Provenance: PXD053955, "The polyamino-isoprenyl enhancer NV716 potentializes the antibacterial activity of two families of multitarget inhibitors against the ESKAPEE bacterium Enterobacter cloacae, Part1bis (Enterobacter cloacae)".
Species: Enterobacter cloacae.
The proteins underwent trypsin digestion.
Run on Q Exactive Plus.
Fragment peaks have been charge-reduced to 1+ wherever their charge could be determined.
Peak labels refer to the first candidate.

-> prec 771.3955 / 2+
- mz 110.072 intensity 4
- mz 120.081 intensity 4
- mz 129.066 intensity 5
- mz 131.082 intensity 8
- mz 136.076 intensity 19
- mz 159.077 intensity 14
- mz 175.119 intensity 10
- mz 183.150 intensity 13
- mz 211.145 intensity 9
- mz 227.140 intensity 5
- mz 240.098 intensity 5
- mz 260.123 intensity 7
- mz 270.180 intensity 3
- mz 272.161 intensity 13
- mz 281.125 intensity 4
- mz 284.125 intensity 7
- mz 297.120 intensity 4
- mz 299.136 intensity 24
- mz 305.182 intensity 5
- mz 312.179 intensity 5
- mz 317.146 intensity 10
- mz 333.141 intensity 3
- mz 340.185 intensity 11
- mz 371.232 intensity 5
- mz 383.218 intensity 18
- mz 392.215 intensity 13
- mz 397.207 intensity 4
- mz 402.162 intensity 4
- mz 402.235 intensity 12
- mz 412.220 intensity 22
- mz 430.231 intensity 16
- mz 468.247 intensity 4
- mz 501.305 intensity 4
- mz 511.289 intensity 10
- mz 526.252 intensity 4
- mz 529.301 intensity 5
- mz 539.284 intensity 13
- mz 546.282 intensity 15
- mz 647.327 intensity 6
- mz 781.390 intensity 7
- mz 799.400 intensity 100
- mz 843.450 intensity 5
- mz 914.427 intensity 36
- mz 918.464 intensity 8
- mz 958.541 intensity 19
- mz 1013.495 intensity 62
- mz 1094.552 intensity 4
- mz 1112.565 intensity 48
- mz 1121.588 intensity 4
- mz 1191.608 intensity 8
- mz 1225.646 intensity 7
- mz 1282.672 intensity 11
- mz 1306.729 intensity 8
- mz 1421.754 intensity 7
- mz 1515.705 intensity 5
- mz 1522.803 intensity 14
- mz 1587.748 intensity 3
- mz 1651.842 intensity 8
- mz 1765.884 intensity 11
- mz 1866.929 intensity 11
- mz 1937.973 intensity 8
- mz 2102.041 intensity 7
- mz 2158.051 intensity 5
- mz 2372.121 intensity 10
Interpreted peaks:
305.182 y3 +GTK
392.215 y4 +S
539.284 y5 +F
799.400 y7 +PY
914.427 y8 +D
1013.495 y9 +V
1112.565 y10 +V
1225.646 y11 +L
1282.672 y12 +G
159.077 b2 +SA
260.123 b3 +T
317.146 b4 +G
430.231 b5 +L
529.301 b6 +V
781.390 y7-H2O
1094.552 y10-H2O
299.136 b4-H2O
412.220 b5-H2O
511.289 b6-H2O
131.082 a2
402.235 a5
501.305 a6
270.180 int(GLV)
272.161 int(TGL)
371.232 int(TGLV)
120.081 imm. F
136.076 imm. Y
What it could be:
  SATGLVVDPYFSGTK, 99%
Theoretical neutral mass: 1540.7773 Da | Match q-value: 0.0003 | Organism: Enterobacter cloacae | Neutral mass: 1540.776 Da